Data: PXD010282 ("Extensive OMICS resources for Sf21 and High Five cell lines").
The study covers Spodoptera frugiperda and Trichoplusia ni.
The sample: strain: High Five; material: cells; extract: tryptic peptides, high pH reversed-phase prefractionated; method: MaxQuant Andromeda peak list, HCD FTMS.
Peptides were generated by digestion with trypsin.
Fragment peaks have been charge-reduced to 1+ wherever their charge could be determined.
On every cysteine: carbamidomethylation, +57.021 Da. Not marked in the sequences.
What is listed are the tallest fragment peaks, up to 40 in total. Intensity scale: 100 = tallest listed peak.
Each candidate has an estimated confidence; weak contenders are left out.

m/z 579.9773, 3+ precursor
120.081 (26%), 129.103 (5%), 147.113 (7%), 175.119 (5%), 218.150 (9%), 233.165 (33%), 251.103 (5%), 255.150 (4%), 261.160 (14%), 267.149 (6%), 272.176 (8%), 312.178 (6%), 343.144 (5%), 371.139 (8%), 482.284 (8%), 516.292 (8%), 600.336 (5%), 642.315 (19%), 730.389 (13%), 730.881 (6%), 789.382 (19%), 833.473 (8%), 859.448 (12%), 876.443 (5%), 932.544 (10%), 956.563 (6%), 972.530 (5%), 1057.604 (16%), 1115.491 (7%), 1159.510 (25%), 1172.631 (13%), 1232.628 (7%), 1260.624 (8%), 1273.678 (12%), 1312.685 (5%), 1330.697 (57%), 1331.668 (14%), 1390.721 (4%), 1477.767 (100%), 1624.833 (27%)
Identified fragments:
120.081  immonium F
129.103  y1-H2O
147.113  y1
218.150  y2
233.165  a2
261.160  b2
600.336  y6
956.563  y9
1057.604  y10
1172.631  y11
1273.678  y12
1312.685  y13-H2O
1330.697  y13
1477.767  y14
1624.833  y15
Best candidate: IFFGTDTSLRPEGVAK
Estimated probability: 99%
Other possibilities: none
Formula: C79H124N20O24
Monoisotopic mass: 1736.9097 Da
Mass error: +0.2 ppm
Bond coverage: 10 of 15
Protein: Glutathione S-transferase 1-like (LOC113499293, A0A7E5W5L7)
Location: 118-133
Species: Trichoplusia ni
Neutral mass: 1736.910 Da
Residues the ladder does not order: S8-R10, P11-V14